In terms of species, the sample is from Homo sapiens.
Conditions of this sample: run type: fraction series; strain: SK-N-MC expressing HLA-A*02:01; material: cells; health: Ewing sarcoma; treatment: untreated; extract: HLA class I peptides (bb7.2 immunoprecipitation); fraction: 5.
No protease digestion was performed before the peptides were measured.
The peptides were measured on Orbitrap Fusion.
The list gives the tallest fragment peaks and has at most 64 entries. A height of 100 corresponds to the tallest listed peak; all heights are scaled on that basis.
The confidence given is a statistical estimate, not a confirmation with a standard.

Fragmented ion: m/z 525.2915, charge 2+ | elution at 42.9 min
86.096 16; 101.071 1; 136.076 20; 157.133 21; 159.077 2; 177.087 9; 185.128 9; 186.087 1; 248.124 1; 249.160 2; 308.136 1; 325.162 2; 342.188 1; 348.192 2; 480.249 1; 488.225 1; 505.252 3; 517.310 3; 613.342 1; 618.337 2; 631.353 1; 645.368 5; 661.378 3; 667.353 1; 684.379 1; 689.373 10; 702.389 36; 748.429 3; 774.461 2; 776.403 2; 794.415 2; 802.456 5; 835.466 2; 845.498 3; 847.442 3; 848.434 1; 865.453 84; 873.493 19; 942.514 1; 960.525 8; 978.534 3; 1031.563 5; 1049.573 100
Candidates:
1) ALYGQRLASA - very strong
Chemical formula: C46H76N14O14
Theoretical neutral mass: 1048.5665 Da
Share of listed intensity explained: 93%
From protein: Zinc finger protein 703 (ZNF703, Q9H7S9)
Location: 575-584
Organism: Homo sapiens
Neutral mass: 1048.568 Da
Interpreted peaks: y2 (177.087), y3 (248.124), y5 (517.310), y6 (645.368), y7 (702.389), y8 (865.453), y9 (978.534), b2 (185.128), b3 (348.192), b6 (689.373), b7 (802.456), b8 (873.493), b9 (960.525), y2-H2O (159.077), y7-H2O (684.379), y8-H2O (847.442), y8-NH3 (848.434), b9-H2O (942.514), a2 (157.133), a6 (661.378), a7 (774.461), a8 (845.498), precursor (1049.573), GQ internal (186.087), GQR internal (342.188), YGQR internal (505.252), L/I immonium (86.096), Q immonium (101.071), Y immonium (136.076)